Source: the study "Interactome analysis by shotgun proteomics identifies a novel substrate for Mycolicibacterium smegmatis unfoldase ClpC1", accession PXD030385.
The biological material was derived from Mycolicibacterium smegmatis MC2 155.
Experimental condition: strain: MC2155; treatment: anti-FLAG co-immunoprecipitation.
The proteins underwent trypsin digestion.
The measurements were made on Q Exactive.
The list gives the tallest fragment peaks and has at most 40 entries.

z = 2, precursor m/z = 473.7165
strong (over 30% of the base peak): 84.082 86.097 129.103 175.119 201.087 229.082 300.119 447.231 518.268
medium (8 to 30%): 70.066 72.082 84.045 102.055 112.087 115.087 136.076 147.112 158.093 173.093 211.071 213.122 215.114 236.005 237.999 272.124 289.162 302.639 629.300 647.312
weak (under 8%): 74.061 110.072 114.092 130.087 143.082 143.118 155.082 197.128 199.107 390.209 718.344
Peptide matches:
#1 [+27.9949]-EAAEAGTGGR | probable, 90%
Modified residues: formylation on the N-terminus
Chemical formula: C36H59N13O17
Theoretical neutral mass: 945.4152 Da
Precursor mass error: +3.4 ppm
Cleavages seen: 7 of 9
Organism: Mycolicibacterium smegmatis
Order taken from the database: E1-A2
Peak labels: 229.082 = b2 | 518.268 = y6 | 447.231 = y5 | 300.119 = b3 | 175.119 = y1 | 201.087 = a2 | 647.312 = y7 | 272.124 = a3 | 102.055 = E immonium | 289.162 = y3 | 84.045 = E-H2O immonium | 115.087 = internal AA-CO | 158.093 = y1-NH3 | 211.071 = b2-H2O | 215.114 = y2-NH3 | 112.087 = R-NH3 immonium | 629.300 = y7-H2O | 143.082 = internal AA | 718.344 = y8 | 74.061 = T immonium | 390.209 = y4